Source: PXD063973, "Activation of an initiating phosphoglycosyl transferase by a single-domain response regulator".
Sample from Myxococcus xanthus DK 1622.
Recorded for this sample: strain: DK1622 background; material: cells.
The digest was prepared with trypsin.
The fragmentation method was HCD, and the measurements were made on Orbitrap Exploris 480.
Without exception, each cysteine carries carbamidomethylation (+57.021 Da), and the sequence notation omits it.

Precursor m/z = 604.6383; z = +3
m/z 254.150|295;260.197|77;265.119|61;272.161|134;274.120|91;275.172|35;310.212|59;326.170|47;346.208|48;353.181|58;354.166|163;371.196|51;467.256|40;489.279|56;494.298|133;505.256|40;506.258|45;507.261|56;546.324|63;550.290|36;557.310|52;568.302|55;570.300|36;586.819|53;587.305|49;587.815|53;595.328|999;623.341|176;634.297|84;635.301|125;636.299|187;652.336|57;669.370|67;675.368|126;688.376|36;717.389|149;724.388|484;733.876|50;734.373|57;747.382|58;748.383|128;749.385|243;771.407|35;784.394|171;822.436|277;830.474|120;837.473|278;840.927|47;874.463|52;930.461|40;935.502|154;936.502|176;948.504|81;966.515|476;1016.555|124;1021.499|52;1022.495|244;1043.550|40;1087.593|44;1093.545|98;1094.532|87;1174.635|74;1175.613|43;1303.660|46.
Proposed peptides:
* MLTYESAWLLDEGKR - probable
PTMs: none | Formula: C81H126N20O25S | Error: +0.4 ppm | Intensity explained: 14% | Bond coverage: 10 of 14 | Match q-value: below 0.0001 | Measured neutral mass: 1810.893 Da | Order not fixed by the main ion series: L10-D11, E12-R15
Labelled peaks: y4 at 489.279 | y6 at 717.389 | y7 at 830.474 | y8 at 1016.555 | y9 at 1087.593 | y10 at 1174.635 | y10^2+ at 587.815 | y11 at 1303.660 | y11^2+ at 652.336 | y12^2+ at 733.876 | y13^2+ at 784.394 | y14^2+ at 840.927 | y12^2+ 13C at 734.373
Likely co-fragmented peptide: GTLLFESIAQK/2 at m/z 603.84, with b3 at 272.161 | y2 at 275.172 | y3 at 346.208 | y5 at 546.324 | y6 at 675.368 | b7 at 748.383 | y7 at 822.436